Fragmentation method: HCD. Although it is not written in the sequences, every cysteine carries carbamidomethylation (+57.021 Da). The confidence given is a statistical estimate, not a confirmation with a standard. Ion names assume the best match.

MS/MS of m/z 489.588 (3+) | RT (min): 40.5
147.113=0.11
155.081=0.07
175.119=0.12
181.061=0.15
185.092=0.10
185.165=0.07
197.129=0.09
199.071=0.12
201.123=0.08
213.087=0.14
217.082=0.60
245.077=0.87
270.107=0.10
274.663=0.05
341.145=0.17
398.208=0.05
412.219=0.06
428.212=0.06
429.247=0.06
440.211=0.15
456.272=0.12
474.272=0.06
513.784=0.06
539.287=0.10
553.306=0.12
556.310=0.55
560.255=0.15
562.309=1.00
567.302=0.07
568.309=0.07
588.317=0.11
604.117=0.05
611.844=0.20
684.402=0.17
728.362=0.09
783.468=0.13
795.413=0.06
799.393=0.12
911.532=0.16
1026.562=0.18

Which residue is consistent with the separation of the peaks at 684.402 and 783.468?
It works out to 99.066, which fits valine (V) (residue mass 99.068).

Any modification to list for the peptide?
No, none to report.

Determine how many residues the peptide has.
Length: 14 residues.

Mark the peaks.
147.113 [y1] | 185.092 [internal PD-CO] | 197.129 [internal VP] | 213.087 [internal PD] | 217.082 [a2] | 245.077 [b2] | 270.107 [internal PDG] | 341.145 [internal PDGA] | 440.211 [internal PDGAV] | 456.272 [y9^2] | 513.784 [y10^2] | 539.287 [y5-NH3] | 553.306 [y11-H2O^2] | 556.310 [y5] | 562.309 [y11^2] | 568.309 [internal PDGAVK] | 611.844 [y12^2] | 684.402 [y6] | 783.468 [y7] | 911.532 [y9] | 1026.562 [y10]

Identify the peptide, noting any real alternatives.
DEVPDGAVKPPTNK (0.99)

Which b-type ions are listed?
b2.